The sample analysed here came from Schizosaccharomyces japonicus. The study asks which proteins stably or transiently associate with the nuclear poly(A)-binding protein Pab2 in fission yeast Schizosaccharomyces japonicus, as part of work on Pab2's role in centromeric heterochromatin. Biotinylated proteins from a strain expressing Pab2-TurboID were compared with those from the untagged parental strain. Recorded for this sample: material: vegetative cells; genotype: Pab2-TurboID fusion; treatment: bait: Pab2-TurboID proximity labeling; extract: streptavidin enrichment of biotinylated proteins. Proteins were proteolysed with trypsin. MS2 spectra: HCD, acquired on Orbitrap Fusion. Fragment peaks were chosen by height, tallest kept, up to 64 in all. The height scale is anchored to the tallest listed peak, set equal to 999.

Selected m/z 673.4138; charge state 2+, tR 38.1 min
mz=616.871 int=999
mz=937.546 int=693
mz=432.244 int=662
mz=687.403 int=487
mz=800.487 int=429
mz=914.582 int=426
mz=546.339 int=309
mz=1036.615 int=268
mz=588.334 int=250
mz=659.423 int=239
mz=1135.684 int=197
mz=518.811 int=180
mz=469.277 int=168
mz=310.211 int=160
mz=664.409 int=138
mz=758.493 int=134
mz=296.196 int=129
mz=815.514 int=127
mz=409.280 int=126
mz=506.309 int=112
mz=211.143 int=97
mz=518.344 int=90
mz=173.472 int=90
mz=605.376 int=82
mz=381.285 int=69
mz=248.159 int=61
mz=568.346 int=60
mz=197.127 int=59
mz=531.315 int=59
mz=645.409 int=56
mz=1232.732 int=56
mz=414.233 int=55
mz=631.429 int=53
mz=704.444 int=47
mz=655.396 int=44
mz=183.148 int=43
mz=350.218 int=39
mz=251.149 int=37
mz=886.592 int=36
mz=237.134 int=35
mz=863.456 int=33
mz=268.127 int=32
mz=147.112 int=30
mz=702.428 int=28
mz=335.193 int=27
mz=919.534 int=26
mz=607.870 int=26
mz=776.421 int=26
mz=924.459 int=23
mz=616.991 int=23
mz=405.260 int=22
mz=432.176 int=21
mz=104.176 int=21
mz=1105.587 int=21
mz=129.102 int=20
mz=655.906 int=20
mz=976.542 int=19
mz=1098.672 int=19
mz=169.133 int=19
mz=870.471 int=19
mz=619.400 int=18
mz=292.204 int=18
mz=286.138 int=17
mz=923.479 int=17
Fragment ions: y1+ +K = 147.112, y2+ +T = 248.159, y3+ +S = 335.193, y4+ +P = 432.244, y5+ +V = 531.315, y6+ +G = 588.334, y7+ +V = 687.403, y8+ +I = 800.487, y9+ +H = 937.546, y9++ = 469.277, y10+ +V = 1036.615, y10++ = 518.811, y11+ +V = 1135.684, y11++ = 568.346, y12+ +P = 1232.732, y12++ = 616.871, b2+ +IP = 211.143, b3+ +V = 310.211, b4+ +V = 409.280, b5+ +H = 546.339, b6+ +I = 659.423, b7+ +V = 758.493, b8+ +G = 815.514, b9+ +V = 914.582, b11+ +PS = 1098.672, y1-H2O+ = 129.102, y4-H2O+ = 414.233, y9-H2O+ = 919.534, y12-H2O++ = 607.870, b3-H2O+ = 292.204, a2+ = 183.148, a4+ = 381.285, a5+ = 518.344, a6+ = 631.429, a9+ = 886.592, prec-H2O++ = 664.409, int(PV-CO) = 169.133, int(PV) = 197.127, int(VH) = 237.134, int(HI) = 251.149, int(PST-H2O) = 268.127, int(PST) = 286.138, int(PVV) = 296.196, int(VHI) = 350.218, int(PVVHIV) = 645.409
Possible identities: {"IPVVHIVGVPSTK": "high, 99%"}
Modified residues: none
Molecular formula: C63H108N16O16
Explained intensity: 91%
Backbone bonds with an ion: 12 of 12
Observed mass: 1344.813 Da